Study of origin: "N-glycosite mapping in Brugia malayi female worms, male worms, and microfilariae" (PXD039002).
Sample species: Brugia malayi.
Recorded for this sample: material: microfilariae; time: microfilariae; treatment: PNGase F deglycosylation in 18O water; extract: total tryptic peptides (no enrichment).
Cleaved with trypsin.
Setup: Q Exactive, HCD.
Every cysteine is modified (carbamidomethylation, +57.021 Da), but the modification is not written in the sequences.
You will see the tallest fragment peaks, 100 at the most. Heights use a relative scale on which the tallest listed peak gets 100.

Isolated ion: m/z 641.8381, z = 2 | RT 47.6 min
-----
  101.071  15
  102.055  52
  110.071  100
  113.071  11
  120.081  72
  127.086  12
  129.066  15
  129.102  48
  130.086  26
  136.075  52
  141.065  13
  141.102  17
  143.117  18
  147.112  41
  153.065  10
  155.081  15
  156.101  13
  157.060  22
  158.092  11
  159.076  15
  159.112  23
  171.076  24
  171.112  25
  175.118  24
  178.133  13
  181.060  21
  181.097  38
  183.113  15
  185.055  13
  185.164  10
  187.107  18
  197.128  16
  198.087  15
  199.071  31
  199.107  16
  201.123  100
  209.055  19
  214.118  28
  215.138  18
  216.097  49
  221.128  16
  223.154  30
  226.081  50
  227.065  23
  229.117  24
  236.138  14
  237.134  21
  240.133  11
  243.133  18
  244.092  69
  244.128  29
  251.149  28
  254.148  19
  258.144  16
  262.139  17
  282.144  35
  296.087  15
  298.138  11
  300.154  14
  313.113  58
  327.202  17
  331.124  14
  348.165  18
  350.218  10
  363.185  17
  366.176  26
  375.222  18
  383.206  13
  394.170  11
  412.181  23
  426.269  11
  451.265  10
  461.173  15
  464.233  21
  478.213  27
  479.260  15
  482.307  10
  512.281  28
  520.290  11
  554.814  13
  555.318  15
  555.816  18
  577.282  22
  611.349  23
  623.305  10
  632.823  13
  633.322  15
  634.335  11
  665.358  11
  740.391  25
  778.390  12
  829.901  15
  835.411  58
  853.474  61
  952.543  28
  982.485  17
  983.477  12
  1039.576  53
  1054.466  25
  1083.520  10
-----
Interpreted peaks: 147.11 -> y(1) +K, 262.14 -> y(2) +D, 375.22 -> y(3) +I, 512.28 -> y(4) +H, 611.35 -> y(5) +V, 740.39 -> y(6) +E, 853.47 -> y(7) +L, 952.54 -> y(8) +V, 1039.58 -> y(9) +S, 520.29 -> y(9) 2+, 244.09 -> b(2) +NE, 331.12 -> b(3) +S, 129.10 -> y(1)-H2O, 130.09 -> y(1)-NH3, 244.13 -> y(2)-H2O, 226.08 -> b(2)-H2O, 227.07 -> b(2)-NH3, 313.11 -> b(3)-H2O, 412.18 -> b(4)-H2O, 216.10 -> a(2), 632.82 -> precursor-H2O 2+, 633.32 -> precursor-NH3 2+, 348.17 -> internal-EVH-H2O, 350.22 -> internal-VHI, 366.18 -> internal-EVH, 479.26 -> internal-LEVH, 102.06 -> imm(E), 110.07 -> imm(H)
ID: NESVLEVHIDK
Estimated probability: 99%
PTMs: none | Precursor mass error: +4.0 ppm | Protein match: BMA-DNJ-12 (bma-dnj-12, A0A0K0JCH0)